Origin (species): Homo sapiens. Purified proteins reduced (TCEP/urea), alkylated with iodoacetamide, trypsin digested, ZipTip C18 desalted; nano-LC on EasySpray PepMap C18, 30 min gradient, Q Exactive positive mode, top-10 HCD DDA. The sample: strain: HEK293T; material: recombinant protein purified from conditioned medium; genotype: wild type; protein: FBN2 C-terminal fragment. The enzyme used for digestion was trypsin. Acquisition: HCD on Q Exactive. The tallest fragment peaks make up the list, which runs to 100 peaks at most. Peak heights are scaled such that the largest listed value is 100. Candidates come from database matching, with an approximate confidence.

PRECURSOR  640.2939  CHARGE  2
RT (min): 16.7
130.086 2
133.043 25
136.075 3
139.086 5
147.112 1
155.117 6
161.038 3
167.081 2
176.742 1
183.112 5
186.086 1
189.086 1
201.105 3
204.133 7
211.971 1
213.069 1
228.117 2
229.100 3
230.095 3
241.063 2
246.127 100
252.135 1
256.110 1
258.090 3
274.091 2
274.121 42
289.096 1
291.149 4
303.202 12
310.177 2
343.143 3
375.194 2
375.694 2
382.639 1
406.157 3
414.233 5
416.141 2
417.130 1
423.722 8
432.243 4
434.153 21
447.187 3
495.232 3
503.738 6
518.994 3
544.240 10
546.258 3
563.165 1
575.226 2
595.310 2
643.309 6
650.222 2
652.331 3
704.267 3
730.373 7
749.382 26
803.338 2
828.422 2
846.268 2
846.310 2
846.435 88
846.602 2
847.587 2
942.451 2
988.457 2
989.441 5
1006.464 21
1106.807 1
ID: C[Carbamidomethyl]IC[Carbamidomethyl]PPGYEVK[Carbamidomethyl]
Probability: 55%
Runners-up: C[Carbamidomethyl]IC[Carbamidomethyl]PPGYE[Carbamidomethyl]VK (10%)
The peaks do not settle the modification site.
Observed mass: 1278.573 Da
Ion assignments (top candidate): 204.133 = y1 | 303.202 = y2 | 432.243 = y3 | 595.310 = y4 | 652.331 = y5 | 749.382 = y6 | 375.194 = y6^2 | 846.435 = y7 | 423.722 = y7^2 | 1006.464 = y8 | 503.738 = y8^2 | 274.121 = b2 | 434.153 = b3 | 414.233 = y3-H2O | 828.422 = y7-H2O | 988.457 = y8-H2O | 989.441 = y8-NH3 | 256.110 = b2-H2O | 416.141 = b3-H2O | 133.043 = a1 | 246.127 = a2 | 406.157 = a3 | 230.095 = C[Carbamidomethyl]P-CO internal | 252.135 = PPG internal | 258.090 = C[Carbamidomethyl]P internal | 447.187 = PGYE internal | 544.240 = PPGYE internal | 546.258 = PGYEV internal | 643.309 = PPGYEV internal | 136.075 = imm(Y)